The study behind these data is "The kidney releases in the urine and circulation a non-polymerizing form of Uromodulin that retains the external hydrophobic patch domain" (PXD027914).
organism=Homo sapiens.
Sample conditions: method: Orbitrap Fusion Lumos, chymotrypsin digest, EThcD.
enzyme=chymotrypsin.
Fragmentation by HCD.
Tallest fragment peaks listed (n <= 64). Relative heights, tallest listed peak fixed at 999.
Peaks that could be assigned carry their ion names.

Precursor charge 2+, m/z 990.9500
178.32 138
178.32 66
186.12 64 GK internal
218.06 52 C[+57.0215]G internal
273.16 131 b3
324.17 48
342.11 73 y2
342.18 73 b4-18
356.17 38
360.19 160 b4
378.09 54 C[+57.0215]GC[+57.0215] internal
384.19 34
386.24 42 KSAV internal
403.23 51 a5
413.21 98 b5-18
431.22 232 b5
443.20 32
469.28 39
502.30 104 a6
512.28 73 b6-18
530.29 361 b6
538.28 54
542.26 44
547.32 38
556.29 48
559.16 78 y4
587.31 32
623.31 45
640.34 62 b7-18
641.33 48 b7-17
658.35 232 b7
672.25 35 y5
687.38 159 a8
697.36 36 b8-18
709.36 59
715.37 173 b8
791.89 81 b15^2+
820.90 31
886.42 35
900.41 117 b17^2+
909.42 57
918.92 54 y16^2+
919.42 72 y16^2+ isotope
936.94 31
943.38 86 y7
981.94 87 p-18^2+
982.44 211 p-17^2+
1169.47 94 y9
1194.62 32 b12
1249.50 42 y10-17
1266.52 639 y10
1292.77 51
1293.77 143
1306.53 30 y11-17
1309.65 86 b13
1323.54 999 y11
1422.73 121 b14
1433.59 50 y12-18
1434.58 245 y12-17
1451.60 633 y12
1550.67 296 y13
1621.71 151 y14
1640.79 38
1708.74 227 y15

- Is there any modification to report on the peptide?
  Yes, modified as follows: carbamidomethylation on C15 and carbamidomethylation on C17.

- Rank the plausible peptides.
  SGKSAVQGPPERDLC[+57.0215]GC[+57.0215]Y
Estimated confidence: very high

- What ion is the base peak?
  At m/z 1323.54 the ion is y11, which denotes the last 11 residues (GPPERDLCGCY), charge 1+.

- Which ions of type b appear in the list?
  b3, b4, b5, b6, b7, b8, b12, b13, b14, b15 and b17.

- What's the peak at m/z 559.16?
  Peak m/z 559.16 -> y4: the last 4 residues (CGCY), charge 1+.